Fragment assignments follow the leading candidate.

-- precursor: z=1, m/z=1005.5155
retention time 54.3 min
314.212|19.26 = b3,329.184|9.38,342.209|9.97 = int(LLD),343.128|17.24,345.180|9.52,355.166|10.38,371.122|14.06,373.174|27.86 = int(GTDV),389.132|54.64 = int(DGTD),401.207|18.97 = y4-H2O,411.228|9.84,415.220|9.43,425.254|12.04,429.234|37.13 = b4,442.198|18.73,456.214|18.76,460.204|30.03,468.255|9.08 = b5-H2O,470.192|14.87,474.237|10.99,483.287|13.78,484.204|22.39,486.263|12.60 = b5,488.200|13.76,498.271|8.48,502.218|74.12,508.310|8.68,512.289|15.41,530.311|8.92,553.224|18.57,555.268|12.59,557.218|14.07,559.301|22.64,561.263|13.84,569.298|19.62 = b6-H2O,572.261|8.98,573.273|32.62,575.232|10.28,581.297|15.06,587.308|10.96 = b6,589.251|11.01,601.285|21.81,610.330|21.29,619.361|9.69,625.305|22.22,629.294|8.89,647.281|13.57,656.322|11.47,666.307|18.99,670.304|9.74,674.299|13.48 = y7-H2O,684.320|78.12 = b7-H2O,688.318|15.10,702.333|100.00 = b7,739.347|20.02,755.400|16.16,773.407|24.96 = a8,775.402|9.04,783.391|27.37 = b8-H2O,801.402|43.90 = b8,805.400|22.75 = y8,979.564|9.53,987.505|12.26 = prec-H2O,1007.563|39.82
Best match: SLLDGTDVSV (99%)
Error: +5.6 ppm
Cleavages seen: 7 of 9
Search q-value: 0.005
Protein match: Band 4.1-like protein 5 (EPB41L5, Q9HCM4)
Residues: 48-57
Organism: Homo sapiens
Measured neutral mass: 1004.508 Da

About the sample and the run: The sample material stems from Homo sapiens. The study asks how interferon-alpha changes the HLA class I peptide repertoire presented by pancreatic beta cells, relevant to type 1 diabetes. This dataset holds the validation arm: HLA-I-bound peptides eluted from untreated primary human islet preparations from two non-diabetic donors, each injected twice. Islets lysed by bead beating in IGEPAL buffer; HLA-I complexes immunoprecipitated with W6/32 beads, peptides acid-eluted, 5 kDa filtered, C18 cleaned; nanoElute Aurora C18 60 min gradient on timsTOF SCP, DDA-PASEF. Sample conditions: material: pancreatic islets; clinical group: non-diabetic donor; treatment: none (untreated); extract: HLA class I-bound peptides (W6/32 immunoprecipitation). The spectra come from peptides that were not subjected to protease digestion. Instrument | timsTOF SCP.